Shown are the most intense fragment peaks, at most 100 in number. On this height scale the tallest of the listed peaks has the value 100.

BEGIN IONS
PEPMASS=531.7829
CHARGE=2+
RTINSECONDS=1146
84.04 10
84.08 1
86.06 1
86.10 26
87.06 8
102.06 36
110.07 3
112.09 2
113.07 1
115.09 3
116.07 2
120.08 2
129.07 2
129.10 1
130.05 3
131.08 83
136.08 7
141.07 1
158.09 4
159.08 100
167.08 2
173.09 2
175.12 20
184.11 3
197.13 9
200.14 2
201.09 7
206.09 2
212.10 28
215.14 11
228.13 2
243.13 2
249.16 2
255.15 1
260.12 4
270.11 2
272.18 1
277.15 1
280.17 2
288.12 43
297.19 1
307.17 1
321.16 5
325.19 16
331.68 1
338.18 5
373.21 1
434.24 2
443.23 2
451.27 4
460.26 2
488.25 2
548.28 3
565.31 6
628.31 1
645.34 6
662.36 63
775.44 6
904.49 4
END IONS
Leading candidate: SAEIPNIYR, 0.50 or SAEIPNLYR, 0.50
Precursor neutral mass: 1061.551 Da
Matched peaks (best match): {"y1 +R": 175.12, "y2 +Y": 338.18, "y3 +I": 451.27, "y4 +N": 565.31, "y5 +P": 662.36, "y5^2+": 331.68, "y6 +I": 775.44, "y7 +E": 904.49, "b2 +SA": 159.08, "b3 +E": 288.12, "y1-17": 158.09, "y2-17": 321.16, "y3-17": 434.24, "y4-17": 548.28, "y5-17": 645.34, "b2-18": 141.07, "b3-18": 270.11, "a2": 131.08, "a3": 260.12, "internal AE-28": 173.09, "internal PN-28": 184.11, "internal NI-28": 200.14, "internal AE": 201.09, "internal PN": 212.10, "internal EI-28": 215.14, "internal NI": 228.13, "internal EI": 243.13, "internal IY-28": 249.16, "internal IY": 277.15, "internal IPN": 325.19, "internal PNIY": 488.25, "Imm-E-18": 84.04, "Imm-L/I": 86.10, "Imm-N": 87.06, "Imm-E": 102.06, "Imm-R-17": 112.09, "Imm-Y": 136.08}

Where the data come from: The protease here was trypsin. MS/MS fragmentation: HCD.